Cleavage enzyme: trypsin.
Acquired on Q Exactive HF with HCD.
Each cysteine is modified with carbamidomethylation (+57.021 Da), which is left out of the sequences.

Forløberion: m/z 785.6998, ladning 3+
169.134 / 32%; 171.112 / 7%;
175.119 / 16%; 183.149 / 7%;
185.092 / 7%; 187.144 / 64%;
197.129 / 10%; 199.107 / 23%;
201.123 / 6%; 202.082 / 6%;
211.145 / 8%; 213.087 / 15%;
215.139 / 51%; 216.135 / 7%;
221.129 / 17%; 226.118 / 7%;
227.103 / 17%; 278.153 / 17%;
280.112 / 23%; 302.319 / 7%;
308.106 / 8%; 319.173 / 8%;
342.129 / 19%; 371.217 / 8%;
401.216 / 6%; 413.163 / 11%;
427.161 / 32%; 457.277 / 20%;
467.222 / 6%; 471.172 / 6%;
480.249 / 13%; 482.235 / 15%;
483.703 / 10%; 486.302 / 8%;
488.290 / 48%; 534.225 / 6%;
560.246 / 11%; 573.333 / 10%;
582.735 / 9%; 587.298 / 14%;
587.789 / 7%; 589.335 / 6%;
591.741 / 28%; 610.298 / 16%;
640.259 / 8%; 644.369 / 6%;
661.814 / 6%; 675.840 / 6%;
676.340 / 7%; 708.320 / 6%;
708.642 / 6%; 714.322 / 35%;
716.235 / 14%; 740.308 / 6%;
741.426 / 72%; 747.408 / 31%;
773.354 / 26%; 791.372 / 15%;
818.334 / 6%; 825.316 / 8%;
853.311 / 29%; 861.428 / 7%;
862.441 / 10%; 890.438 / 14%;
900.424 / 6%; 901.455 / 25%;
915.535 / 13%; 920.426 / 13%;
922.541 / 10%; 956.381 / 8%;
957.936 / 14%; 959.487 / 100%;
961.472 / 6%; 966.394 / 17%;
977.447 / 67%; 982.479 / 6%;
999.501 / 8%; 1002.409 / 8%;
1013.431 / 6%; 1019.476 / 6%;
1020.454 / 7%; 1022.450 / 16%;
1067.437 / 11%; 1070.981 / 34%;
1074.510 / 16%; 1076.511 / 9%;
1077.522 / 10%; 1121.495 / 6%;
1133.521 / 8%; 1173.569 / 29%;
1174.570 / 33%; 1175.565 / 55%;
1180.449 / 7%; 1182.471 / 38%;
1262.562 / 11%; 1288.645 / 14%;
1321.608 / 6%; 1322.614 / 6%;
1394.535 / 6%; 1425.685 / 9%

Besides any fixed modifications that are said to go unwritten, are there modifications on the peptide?
Modifications to report: none.

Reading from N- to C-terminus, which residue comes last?
K, that is, lysine.

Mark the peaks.
187.144 [a2] | 197.129 [b2-H2O] | 215.139 [b2] | 278.153 [y2] | 342.129 [int PED] | 467.222 [int HITD] | 471.172 [int PEDE] | 480.249 [y9++] | 488.290 [y4] | 534.225 [b9++] | 589.335 [y5] | 714.322 [y19+++] | 747.408 [y7] | 862.441 [y8] | 900.424 [y16++] | 957.936 [y17++] | 959.487 [y9] | 1013.431 [y18-H2O++] | 1022.450 [y18++] | 1067.437 [b9] | 1070.981 [y19++] | 1074.510 [y10] | 1121.495 [y20++] | 1175.565 [y11] | 1288.645 [y12] | 1425.685 [y13]

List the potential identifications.
#1 ITPEDENMHITDPDGTTPLMK - 0.99